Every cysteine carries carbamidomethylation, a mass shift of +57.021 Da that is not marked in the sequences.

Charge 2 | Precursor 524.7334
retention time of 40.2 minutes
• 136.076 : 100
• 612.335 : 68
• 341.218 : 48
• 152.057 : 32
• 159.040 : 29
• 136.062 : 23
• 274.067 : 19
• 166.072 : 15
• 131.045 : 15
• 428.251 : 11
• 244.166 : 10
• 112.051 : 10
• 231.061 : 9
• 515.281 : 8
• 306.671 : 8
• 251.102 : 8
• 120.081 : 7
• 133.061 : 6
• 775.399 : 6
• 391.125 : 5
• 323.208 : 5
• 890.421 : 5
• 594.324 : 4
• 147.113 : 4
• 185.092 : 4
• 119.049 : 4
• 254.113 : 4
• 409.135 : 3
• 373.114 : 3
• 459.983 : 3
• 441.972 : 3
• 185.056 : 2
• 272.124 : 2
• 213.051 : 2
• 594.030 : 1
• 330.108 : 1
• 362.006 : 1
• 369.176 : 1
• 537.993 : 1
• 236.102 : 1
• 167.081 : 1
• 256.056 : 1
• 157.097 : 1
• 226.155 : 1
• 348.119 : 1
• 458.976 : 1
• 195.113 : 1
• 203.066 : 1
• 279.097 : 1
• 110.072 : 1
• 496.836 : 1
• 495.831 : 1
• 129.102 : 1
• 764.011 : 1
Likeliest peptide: [Carbamyl]-DDYPSSPPK
Certainty: 99%
Alternatives: nothing close
Modified residues: carbamylation on the N-terminus
Monoisotopic mass: 1047.4509 Da
Protein match: SUMO-conjugating enzyme UBC9 (UBE2I, P63279)
Precursor neutral mass: 1047.452 Da
Residues whose order the peaks leave open: none
Fragment ions:
129.102  y1-18
131.045  a1
136.076  imm Y
147.113  y1
157.097  internal-PS-28
159.040  b1
167.081  internal-PS-18
185.092  internal-PS
195.113  internal-PP
226.155  y2-18
244.166  y2
251.102  internal-DY-28
254.113  internal-PSS-18
256.056  b2-18
272.124  internal-PSS
274.067  b2
279.097  internal-DY
306.671  y6^2+
323.208  y3-18
341.218  y3
369.176  internal-PSSP
409.135  a3
428.251  y4
515.281  y5
594.324  y6-18
612.335  y6
775.399  y7
890.421  y8

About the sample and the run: Species of origin: Homo sapiens. Proteolytic enzyme: trypsin. Fragment ions were generated by HCD.